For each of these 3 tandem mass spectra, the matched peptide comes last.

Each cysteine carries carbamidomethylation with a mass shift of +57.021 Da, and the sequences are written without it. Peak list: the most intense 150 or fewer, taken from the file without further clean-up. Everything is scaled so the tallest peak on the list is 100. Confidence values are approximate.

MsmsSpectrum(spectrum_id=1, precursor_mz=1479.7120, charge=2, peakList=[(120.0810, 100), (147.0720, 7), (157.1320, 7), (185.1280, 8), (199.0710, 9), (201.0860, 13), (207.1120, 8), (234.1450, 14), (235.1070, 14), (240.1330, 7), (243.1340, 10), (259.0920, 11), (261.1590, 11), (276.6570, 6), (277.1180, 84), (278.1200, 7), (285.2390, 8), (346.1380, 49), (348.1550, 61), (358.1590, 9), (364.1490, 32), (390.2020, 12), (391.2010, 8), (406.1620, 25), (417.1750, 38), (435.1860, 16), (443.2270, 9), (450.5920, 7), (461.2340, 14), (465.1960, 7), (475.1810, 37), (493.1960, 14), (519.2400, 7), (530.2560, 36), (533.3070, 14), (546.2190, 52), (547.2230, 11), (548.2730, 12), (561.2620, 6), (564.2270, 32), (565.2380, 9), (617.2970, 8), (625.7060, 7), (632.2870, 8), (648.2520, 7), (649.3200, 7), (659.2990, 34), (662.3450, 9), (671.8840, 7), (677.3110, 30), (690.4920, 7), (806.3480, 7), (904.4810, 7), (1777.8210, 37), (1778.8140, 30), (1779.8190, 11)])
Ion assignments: y2 (234.1450); y4 (533.3070); y5 (662.3450); y7 (904.4810); b3 (364.1490); b4 (493.1960); b5 (564.2270); b6 (677.3110); b2-H2O (199.0710); b3-H2O (346.1380); b4-H2O (475.1810); b5-H2O (546.2190); b6-H2O (659.2990); a4 (465.1960); a6 (649.3200); int AL-CO (157.1320); int AL (185.1280); int EA (201.0860); int SF-CO (207.1120); int SF (235.1070); int PAA (240.1330); int EE (259.0920); int LF (261.1590); int FE (277.1180); int FEA (348.1550); int EEV (358.1590); int LFE (390.2020); int FEE (406.1620); int SFEA (435.1860); int FEAL (461.2340); int LFEE (519.2400); imm F (120.0810); int FE isotope (278.1200); b5-H2O isotope (547.2230)
Proposed sequence: ESFEALFEEVPAAFTEQEKNEWLSK (90%)
Modifications: none; Formula: C135H196N30O45; Precursor mass error: +4.2 ppm; Bonds covered: 8 of 24; Measured neutral mass: 2957.409 Da; Order taken from the database: E1-F3, F7-E18, K19-N20, W22-L23, S24-K25

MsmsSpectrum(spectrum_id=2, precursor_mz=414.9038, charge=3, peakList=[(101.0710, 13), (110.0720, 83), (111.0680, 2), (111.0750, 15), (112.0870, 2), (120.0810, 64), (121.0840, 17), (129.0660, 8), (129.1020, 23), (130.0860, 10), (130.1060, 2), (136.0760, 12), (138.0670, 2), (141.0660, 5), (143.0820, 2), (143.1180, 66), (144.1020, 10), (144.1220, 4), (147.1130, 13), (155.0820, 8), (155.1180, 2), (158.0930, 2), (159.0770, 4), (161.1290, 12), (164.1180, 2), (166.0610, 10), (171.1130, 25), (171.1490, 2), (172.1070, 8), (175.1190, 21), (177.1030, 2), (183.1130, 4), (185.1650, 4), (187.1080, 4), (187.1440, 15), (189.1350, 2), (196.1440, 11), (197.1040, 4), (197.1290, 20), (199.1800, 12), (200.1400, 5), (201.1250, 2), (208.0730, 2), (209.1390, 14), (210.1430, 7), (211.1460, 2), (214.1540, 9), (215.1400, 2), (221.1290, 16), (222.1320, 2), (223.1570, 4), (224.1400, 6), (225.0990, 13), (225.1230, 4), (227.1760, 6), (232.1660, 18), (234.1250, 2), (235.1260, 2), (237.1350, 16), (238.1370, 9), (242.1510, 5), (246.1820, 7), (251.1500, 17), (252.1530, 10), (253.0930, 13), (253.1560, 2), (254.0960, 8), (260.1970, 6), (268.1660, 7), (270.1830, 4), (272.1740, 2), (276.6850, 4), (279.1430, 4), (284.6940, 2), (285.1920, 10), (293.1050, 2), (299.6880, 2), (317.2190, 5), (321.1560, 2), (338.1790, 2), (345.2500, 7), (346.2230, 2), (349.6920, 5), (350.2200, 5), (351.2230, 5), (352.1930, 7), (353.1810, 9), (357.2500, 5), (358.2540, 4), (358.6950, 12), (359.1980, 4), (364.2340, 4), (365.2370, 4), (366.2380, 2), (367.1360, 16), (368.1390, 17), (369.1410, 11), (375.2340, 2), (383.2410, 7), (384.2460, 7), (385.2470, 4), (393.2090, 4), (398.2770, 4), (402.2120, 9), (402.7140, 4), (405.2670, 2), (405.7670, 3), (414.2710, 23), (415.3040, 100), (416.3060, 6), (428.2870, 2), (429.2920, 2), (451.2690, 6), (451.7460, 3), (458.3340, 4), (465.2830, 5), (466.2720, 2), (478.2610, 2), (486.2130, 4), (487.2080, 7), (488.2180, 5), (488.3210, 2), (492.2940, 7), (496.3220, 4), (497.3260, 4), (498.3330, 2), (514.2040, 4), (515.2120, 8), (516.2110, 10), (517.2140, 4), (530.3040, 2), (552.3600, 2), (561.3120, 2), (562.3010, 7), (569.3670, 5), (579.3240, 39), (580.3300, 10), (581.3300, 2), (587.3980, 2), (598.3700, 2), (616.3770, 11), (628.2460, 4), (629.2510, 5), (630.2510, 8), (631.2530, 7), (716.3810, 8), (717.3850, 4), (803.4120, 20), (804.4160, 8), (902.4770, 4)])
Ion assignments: y1 (175.1190); y4 (492.2940); y5 (579.3240); y6 (716.3810); y6 2+ (358.6950); y7 (803.4120); y7 2+ (402.2120); y8 (902.4770); y8 2+ (451.7460); b2 (171.1130); b3 (270.1830); y1-NH3 (158.0930); y5-H2O (561.3120); y5-NH3 (562.3010); y6-H2O 2+ (349.6920); y7-H2O 2+ (393.2090); a2 (143.1180); imm H (110.0720); imm R-NH3 (112.0870); imm F (120.0810); imm H isotope (111.0750); imm F isotope (121.0840); a2 isotope (144.1220); y6 2+ isotope (359.1980); y7 2+ isotope (402.7140); y5 isotope (580.3300); y5 2nd isotope (581.3300); y6 isotope (717.3850); y7 isotope (804.4160)
Proposed sequence: AVVAVSHSGFLR (99%)
Modifications: none; Formula: C56H91N17O15; Precursor mass error: +1.2 ppm; Bonds covered: 8 of 11; Measured neutral mass: 1241.690 Da; Order taken from the database: A1-V2, G9-L11

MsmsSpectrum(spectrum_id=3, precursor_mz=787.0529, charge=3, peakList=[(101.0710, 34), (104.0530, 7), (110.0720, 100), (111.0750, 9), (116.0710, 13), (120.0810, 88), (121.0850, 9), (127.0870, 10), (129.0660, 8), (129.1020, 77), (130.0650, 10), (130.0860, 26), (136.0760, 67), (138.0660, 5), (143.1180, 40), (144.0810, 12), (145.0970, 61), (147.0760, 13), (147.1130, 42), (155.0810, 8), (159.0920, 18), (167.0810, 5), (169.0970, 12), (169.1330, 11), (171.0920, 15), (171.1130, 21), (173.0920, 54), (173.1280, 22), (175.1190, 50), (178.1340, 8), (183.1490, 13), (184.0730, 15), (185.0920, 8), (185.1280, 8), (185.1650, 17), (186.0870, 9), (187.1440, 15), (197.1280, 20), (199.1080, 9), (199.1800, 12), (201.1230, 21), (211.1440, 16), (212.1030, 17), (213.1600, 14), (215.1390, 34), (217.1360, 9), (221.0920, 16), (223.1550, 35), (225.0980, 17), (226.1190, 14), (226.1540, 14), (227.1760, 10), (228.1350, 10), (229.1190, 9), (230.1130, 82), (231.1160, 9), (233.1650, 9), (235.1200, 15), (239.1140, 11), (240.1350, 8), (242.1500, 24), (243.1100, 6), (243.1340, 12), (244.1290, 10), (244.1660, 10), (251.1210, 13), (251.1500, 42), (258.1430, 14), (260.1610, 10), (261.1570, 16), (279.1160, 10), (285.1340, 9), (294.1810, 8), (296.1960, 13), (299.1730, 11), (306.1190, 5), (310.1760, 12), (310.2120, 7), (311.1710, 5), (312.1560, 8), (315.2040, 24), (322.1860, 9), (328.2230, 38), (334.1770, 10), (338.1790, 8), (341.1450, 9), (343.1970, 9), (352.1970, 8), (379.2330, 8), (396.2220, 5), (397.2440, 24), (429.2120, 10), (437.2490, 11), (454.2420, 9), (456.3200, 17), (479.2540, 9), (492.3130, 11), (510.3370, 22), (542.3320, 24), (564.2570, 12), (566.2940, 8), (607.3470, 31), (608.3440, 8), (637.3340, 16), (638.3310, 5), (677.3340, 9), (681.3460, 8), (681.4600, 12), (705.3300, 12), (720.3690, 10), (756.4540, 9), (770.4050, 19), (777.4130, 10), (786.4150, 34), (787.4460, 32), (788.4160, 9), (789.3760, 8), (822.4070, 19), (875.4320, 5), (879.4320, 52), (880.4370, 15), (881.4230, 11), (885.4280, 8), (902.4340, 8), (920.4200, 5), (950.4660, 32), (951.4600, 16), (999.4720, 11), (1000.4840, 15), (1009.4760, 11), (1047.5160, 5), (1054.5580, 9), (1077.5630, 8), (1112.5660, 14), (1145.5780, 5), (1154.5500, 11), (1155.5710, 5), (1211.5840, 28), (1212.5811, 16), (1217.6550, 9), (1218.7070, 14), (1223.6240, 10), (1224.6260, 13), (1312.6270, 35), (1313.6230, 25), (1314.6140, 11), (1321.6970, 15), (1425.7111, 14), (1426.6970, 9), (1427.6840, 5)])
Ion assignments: y1 (175.1190); y3 (437.2490); y4 (566.2940); y5 (637.3340); y7 (822.4070); y8 (879.4320); y9 (950.4660); y11 (1154.5500); y12 (1211.5840); y13 (1312.6270); y14 (1425.7111); b2 (173.0920); b3 (230.1130); b4 (343.1970); b10 (1047.5160); b2-H2O (155.0810); b3-H2O (212.1030); a2 (145.0970); a4 (315.2040); int AGG (186.0870); int AGI (242.1500); int GGQ (243.1100); int SHL (338.1790); int HLT (352.1970); imm Q (101.0710); imm H (110.0720); imm F (120.0810); imm Y (136.0760); imm H isotope (111.0750); imm F isotope (121.0850); b3 isotope (231.1160); y8 isotope (880.4370); y12 isotope (1212.5811); y13 isotope (1313.6230)
Proposed sequence: TAGIFGYSHLTGGFAGGQAEYVR (99%)
Modifications: none; Formula: C107H155N29O32; Precursor mass error: -1.0 ppm; Bonds covered: 14 of 22; Measured neutral mass: 2358.137 Da; Order taken from the database: T1-A2, F5-H9, G13-F14, G17-Q18, Y21-V22

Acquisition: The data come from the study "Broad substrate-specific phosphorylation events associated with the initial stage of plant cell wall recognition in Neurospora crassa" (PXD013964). The biological material was derived from Neurospora crassa. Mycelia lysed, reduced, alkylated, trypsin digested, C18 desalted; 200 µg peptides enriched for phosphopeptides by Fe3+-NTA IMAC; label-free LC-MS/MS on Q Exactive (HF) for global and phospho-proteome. Conditions of this sample: strain: FGSC 2489; genotype: wild type; medium: Vogel's salts, pre-grown on 2% sucrose; treatment: glucomannodextrins; dose: 2 mM; time: 2 minute. Proteins were proteolysed with trypsin.